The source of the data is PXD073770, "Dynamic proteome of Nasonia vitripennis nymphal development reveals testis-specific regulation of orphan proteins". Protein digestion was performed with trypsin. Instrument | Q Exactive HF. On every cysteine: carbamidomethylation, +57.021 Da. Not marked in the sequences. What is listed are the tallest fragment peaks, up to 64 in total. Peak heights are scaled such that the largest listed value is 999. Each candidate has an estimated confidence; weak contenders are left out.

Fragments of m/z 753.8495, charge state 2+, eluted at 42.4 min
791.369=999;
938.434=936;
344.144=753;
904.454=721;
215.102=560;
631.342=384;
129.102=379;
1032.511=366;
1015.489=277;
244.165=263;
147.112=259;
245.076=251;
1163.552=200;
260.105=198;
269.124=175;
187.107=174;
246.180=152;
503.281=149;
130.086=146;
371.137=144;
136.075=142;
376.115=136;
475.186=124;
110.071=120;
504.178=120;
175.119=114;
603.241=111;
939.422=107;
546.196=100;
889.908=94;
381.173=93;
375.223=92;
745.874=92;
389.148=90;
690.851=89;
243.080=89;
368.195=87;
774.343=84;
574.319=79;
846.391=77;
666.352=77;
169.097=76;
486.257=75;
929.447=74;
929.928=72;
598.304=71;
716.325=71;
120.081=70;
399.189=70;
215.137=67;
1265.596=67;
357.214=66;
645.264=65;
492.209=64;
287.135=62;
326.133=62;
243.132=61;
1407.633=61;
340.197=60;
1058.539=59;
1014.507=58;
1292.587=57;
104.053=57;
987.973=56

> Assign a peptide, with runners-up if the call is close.
VDEMQICGAQEVK
Match confidence: 0.99

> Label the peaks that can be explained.
* 791.369 = y7
* 344.144 = b3
* 904.454 = y8
* 215.102 = b2
* 631.342 = y6
* 129.102 = y1-H2O
* 1032.511 = y9
* 1015.489 = y9-NH3
* 147.112 = y1
* 245.076 = DE internal
* 1163.552 = y10
* 260.105 = MQ internal
* 187.107 = a2
* 246.180 = y2
* 503.281 = y4
* 130.086 = y1-NH3
* 371.137 = EMQ-H2O internal
* 376.115 = DEM internal
* 475.186 = b4
* 504.178 = DEMQ internal
* 603.241 = b5
* 375.223 = y3
* 389.148 = EMQ internal
* 774.343 = y7-NH3
* 574.319 = y5
* 486.257 = y4-NH3
* 716.325 = b6
* 357.214 = y3-H2O
* 326.133 = b3-H2O
* 1407.633 = y12
* 1014.507 = y9-H2O
* 1292.587 = y11
* 104.053 = immonium M

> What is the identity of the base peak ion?
At m/z 791.369 the ion is y7, which denotes the last 7 residues (CGAQEVK), charge 1+.

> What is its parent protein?
Neuronal membrane glycoprotein M6-b (100122772, A0A7M7G7P9), residues 210 to 222.

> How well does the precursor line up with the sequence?
The theoretical value, m/z 753.8500, yields a relative error of -0.6 ppm.

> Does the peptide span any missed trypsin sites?
No site was missed.